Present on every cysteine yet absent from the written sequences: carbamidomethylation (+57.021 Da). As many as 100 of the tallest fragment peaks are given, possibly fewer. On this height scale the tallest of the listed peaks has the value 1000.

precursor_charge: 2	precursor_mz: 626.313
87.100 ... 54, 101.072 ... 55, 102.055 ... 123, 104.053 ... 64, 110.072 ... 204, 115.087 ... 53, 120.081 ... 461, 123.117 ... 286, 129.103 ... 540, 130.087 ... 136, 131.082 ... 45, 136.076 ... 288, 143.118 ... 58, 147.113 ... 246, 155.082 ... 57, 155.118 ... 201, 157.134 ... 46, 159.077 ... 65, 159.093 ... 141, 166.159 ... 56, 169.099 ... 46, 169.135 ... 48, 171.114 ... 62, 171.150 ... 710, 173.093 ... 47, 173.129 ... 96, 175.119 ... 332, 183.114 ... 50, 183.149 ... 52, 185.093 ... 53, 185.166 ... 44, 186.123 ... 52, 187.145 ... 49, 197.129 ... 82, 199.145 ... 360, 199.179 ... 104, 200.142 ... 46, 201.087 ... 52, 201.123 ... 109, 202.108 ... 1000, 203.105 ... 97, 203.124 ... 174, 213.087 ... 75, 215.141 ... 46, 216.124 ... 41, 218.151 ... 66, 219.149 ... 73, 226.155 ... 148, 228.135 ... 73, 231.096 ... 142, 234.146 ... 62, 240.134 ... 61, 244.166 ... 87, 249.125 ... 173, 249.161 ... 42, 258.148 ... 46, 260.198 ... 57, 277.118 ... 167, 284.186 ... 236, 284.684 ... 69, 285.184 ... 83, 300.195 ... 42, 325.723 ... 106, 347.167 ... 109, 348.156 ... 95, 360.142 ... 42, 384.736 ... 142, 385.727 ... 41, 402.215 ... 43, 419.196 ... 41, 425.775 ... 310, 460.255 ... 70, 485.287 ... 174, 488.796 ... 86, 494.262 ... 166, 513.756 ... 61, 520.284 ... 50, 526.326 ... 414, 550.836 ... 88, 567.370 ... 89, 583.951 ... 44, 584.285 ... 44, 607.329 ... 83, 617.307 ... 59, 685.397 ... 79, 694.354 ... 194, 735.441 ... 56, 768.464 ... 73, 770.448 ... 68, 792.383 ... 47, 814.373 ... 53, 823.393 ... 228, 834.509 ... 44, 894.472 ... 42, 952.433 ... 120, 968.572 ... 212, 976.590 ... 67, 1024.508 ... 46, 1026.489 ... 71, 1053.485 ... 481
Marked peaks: immonium E 102.055, immonium F 120.081, a_2 171.150, y_1 175.119, b_2 199.145, b_3 300.195, y_3 347.167, int TEE 360.142, y_4 460.255, y_5 607.329, prec-H2O(2+) 617.307, y_6 694.354, b_7 792.383, y_7 823.393, y_8 952.433, y_9 1053.485
Likeliest peptide: VVTEESFLGDR
Confidence in the match: confident, 99%
Chemical formula: C54H86N14O20
Calculated mass: 1250.6143 Da
Intensity explained: 27%
Protein's organism: Ectocarpus siliculosus
Observed mass: 1250.611 Da

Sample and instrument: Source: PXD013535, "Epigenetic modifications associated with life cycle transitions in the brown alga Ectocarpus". Sampled organism(s): Ectocarpus siliculosus. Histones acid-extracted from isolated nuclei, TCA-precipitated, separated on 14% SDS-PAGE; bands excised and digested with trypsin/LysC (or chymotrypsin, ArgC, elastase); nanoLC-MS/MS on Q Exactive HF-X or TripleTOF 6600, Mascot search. Sample details: strain: Ec32; material: histones from isolated nuclei; extract: acid-extracted histones, SDS-PAGE gel band, protease digest. Digest: trypsin. Spectra from Q Exactive HF-X, fragmentation method HCD.